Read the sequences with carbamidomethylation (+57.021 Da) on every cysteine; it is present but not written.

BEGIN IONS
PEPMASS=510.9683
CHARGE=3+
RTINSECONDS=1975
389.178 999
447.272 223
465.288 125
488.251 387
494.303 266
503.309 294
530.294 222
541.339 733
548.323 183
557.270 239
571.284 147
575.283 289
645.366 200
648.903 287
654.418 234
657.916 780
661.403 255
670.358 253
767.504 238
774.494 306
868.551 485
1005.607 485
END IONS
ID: SEPVIHTLLPLSPK
Probability: 90%
Could also be: none
PTMs: none
Formula: C71H119N17O20
Calculated mass: 1529.8817 Da
Cleavages seen: 6 of 13
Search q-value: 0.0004
Observed mass: 1529.883 Da
Residues the ladder does not order: S1-E2, P3-I5, P10-K14
Peaks accounted for:
mz,ion
447.27,int(PVIH)
494.30,y(9)-H2O²⁺
503.31,y(9)²⁺
541.34,y(5)
548.32,int(PVIHT)
648.90,y(12)-H2O²⁺
654.42,y(6)
657.92,y(12)²⁺
661.40,int(PVIHTL)
767.50,y(7)
868.55,y(8)
1005.61,y(9)

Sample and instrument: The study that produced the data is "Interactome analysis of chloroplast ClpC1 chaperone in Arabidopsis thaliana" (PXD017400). Species of origin: Arabidopsis thaliana. Sample details: material: rosette leaf, StrepTactin affinity eluate. Cleaved with trypsin. Instrument = Q Exactive.